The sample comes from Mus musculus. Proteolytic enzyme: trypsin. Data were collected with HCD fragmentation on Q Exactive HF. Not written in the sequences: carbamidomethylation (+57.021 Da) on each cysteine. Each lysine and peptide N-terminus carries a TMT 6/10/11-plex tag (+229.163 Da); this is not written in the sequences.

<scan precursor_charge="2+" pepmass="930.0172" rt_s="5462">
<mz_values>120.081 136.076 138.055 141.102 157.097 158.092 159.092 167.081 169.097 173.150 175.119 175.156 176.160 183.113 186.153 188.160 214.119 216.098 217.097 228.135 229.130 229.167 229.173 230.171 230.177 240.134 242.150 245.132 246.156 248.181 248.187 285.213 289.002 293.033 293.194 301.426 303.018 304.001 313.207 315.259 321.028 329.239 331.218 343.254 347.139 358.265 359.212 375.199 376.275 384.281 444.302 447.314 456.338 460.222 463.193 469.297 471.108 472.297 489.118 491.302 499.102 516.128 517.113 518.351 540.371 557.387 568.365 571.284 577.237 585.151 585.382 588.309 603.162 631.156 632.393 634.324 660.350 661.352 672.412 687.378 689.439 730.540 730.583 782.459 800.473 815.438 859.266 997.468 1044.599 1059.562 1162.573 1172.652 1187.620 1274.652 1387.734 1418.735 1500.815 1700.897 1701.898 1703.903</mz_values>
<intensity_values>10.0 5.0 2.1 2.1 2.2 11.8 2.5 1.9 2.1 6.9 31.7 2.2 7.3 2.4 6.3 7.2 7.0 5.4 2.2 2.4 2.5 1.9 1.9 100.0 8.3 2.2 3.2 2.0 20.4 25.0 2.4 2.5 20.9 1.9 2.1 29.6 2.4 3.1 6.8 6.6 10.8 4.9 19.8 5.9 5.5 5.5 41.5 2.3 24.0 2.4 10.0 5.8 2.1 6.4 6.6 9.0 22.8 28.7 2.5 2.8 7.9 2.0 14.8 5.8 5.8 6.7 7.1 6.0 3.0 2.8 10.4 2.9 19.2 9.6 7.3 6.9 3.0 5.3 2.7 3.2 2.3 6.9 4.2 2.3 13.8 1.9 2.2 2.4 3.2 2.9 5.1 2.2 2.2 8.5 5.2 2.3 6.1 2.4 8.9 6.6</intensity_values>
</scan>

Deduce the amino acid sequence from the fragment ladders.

The 2+ precursor ion, m/z 930.0172, has neutral mass 1858.020 Da.

Here is the y series, read from the C-terminus and starting from water plus a proton (19.018):
y1 175.119: +156.101 = R
y2 246.156: +71.037 = A
y3 375.199: +129.043 = E
y5 588.309: +213.110 = maybe G + R, or N + V; order not shown
y6 687.378: +99.069 = V
y7 815.438: +128.060 = Q
y9 1059.562: +244.124 = maybe F + P, or L/I + M; order not shown
y10 1187.620: +128.058 = Q
y11 1274.652: +87.032 = S
y12 1387.734: +113.082 = L/I
y13 1500.815: +113.081 = L/I
What remains between the final y ion and the whole peptide (MH+)? 358.21 = E with the terminal +229.16

b series | from N-terminus | start H+ (1.007):
b1 359.212: +358.205 = E with the terminal +229.16
b2 472.297: +113.085 = L/I
b3 585.382: +113.085 = L/I
b4 672.412: +87.030 = S
b5 800.473: +128.061 = Q
b7 1044.599: +244.126 = maybe F + P, or L/I + M; order not shown
b8 1172.652: +128.053 = Q

These steps get as far as ELLSQ{244.126}QV{213.110}EAR, leaving the gaps open. Mass does not tell L from I, so L stands for either.

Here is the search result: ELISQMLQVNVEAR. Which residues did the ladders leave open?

ML weighs 244.125, for the gap of 244.126.
NV weighs 213.111, for the gap of 213.110.
The whole peptide comes to 1858.019 Da, against 1858.020 measured.

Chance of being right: 0.99
Assignments: 158.092 (y1-NH3), 175.119 (y1), 229.130 (y2-NH3), 230.171 (whole tag), 246.156 (y2), 331.218 (a1), 347.139 (internal SQM), 359.212 (b1), 375.199 (y3), 444.302 (a2), 460.222 (internal ISQM), 472.297 (b2), 557.387 (a3), 571.284 (y5-NH3), 585.382 (b3), 588.309 (y5), 672.412 (b4), 687.378 (y6), 782.459 (b5-H2O), 800.473 (b5), 815.438 (y7), 1044.599 (b7), 1059.562 (y9), 1172.652 (b8), 1187.620 (y10), 1274.652 (y11), 1387.734 (y12), 1500.815 (y13)